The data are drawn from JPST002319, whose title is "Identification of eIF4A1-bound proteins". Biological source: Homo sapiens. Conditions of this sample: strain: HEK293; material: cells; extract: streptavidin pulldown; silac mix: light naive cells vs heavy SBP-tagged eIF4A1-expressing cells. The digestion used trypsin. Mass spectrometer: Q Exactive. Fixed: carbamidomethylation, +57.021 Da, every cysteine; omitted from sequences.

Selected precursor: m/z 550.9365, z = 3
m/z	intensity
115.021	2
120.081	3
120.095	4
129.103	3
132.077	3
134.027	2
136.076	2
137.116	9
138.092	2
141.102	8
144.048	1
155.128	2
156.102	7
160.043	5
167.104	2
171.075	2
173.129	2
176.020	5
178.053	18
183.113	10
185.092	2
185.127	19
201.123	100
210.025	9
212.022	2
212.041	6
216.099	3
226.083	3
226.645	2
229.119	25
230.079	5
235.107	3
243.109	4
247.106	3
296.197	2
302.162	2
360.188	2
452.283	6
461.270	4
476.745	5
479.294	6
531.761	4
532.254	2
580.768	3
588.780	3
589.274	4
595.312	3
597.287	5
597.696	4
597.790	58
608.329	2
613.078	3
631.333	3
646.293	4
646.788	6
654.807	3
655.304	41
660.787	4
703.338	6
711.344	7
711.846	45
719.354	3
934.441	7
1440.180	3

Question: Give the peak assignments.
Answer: 185.13 [y1 +R(+10)], 479.29 [y3 +QR(+10)], 476.75 [y7^2], 597.79 [y9^2 +NQ], 655.30 [y10^2 +D], 711.85 [y11^2 +L], 229.12 [b2 +DL], 360.19 [y5-H2O^2], 531.76 [y8-H2O^2], 532.25 [y8-NH3^2], 588.78 [y9-H2O^2], 589.27 [y9-NH3^2], 646.29 [y10-H2O^2], 646.79 [y10-NH3^2], 703.34 [y11-NH3^2], 201.12 [a2], 216.10 [QS internal], 230.08 [DN internal], 243.11 [NQ internal]

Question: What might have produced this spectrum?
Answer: DLLDNQSQEEQR(+10)R(+10) (0.99)